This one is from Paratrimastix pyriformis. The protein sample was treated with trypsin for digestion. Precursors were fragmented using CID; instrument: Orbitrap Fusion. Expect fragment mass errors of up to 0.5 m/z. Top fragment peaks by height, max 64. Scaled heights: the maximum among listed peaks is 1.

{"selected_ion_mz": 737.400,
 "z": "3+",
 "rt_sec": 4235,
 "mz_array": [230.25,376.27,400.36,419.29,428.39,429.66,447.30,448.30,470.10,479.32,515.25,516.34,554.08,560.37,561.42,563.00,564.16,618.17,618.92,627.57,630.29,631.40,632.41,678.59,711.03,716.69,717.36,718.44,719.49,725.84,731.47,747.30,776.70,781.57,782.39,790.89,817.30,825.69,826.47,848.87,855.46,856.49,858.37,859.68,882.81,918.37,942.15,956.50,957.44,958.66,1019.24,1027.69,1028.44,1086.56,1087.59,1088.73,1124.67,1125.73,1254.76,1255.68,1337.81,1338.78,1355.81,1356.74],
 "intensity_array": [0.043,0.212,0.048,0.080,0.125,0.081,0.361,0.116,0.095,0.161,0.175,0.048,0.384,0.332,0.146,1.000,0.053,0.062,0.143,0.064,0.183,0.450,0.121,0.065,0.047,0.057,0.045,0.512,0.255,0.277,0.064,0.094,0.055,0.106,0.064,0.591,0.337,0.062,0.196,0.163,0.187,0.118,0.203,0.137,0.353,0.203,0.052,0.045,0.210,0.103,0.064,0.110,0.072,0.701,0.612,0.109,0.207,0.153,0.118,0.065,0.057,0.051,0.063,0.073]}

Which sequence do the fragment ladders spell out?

For precursor m/z 737.400 and charge 3+: neutral mass 2209.178 Da.

y ions: C-terminus first, starting mass water plus a proton (19.018):
y1 376.27: +357.25 = K(+229.16)
y2 447.30: +71.03 = A
y3 560.37: +113.07 = L/I
y4 631.40: +71.03 = A
y5 718.44: +87.04 = S
y6 855.46: +137.02 = H
y7 956.50: +101.04 = T
y8 1027.69: +71.19 = A
y9 1124.67: +96.98 = P
From the last y ion to the whole peptide (MH+): 1085.52 = a gap that this step does not resolve

Series: b; read from: N-terminus; start: a proton (1.007):
b2 400.36: +399.35 = a gap that may be A + V, or G + L/I, after taking off the terminal +229.16 (this step gives no order)
b3 515.25: +114.89 = D
b4 630.29: +115.04 = D
b6 858.37: +228.08 = a gap that may be D + L/I, or E + V, or M + P, or N + N (this step gives no order)
b7 957.44: +99.07 = V
b8 1086.56: +129.12 = E
b ion 1355.81: +269.25 = a gap that may be L/I + R (this step gives no order)

That gives (399.35 Da)DD(228.08 Da)VEPATHSALAK(tmt); these steps do not settle the rest. L stands for leucine or isoleucine, which have the same mass.

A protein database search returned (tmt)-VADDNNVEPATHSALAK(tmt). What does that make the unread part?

399.35: (tmt)-VA, 399.268 by calculation
228.08: NN, 228.086 by calculation
Its calculated mass is 2209.174 Da, and the precursor gives 2209.178.

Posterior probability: 99%
Identified fragments:
563.00 → y9(2+)
1086.56 → b8
1087.59 → b8 13C
718.44 → y5
631.40 → y4
447.30 → y2
882.81 → b15(2+)
560.37 → y3
719.49 → y5 13C
376.27 → y1
957.44 → b7
1124.67 → y9
918.37 → b16(2+)
858.37 → b6
855.46 → y6
630.29 → b4
515.25 → b3
848.87 → y14(2+)
1125.73 → y9 13C
561.42 → y3 13C
618.92 → b10-H2O(2+) or y10-NH3(2+)
428.39 → y6(2+)
632.41 → y4 13C
856.49 → y6 13C
448.30 → y2 13C
1027.69 → y8
781.57 → b13-H2O(2+)
747.30 → b12(2+)
429.66 → b6(2+)
678.59 → b11(2+)
731.47 → precursor-H2O(3+)
1355.81 → b11
516.34 → b3 13C
400.36 → b2
956.50 → y7